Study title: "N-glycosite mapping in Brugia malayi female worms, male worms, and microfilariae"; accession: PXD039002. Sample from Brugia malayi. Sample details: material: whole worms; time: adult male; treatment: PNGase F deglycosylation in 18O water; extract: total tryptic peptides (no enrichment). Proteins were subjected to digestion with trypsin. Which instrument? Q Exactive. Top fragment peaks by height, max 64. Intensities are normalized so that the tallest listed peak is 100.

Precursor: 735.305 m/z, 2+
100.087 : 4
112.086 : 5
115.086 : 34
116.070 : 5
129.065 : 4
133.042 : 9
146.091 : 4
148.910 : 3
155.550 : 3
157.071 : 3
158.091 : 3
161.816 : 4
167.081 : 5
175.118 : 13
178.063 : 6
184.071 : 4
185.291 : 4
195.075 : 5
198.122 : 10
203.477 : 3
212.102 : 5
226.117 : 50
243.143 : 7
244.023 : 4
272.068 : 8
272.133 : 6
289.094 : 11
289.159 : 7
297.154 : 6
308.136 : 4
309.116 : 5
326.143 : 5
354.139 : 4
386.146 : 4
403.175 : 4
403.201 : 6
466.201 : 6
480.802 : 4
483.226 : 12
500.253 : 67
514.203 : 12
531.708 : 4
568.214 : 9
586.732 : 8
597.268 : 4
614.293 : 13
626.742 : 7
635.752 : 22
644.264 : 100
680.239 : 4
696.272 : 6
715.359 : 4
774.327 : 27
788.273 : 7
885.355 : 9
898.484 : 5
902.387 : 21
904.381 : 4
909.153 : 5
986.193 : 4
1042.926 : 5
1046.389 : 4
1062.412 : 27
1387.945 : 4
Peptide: [-17.0265]-QAPQC[+57.0215]QC[+57.0215]NPNNR (confidence 0.99)
Backbone bonds with an ion: 9 of 11 | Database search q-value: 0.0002 | Source protein: Bm8043 (Bm8043, A0A0K0JUL3) | Taxon: Brugia malayi | Order not fixed by the main ion series: Q1-A2, P3-Q4
Fragment annotation: 112.086 (R-17 immonium), 133.042 (C(cam) immonium), 158.091 (y1-17), 175.118 (y1), 198.122 (PQ-28 internal), 212.102 (NP internal), 226.117 (PQ internal), 272.133 (y2-17), 289.094 (QC[+57.0215] internal), 289.159 (y2), 297.154 (APQ internal), 326.143 (NPN internal), 386.146 (PQC[+57.0215] internal), 403.201 (y3), 483.226 (y4-17), 500.253 (y4), 514.203 (PQC[+57.0215]Q internal), 531.708 (y8^2+), 568.214 (b5), 597.268 (y5-17), 614.293 (y5), 635.752 (y10-17^2+), 644.264 (y10^2+), 696.272 (b6), 774.327 (y6), 788.273 (PQC[+57.0215]QC[+57.0215]N internal), 885.355 (y7-17), 902.387 (y7), 1062.412 (y8)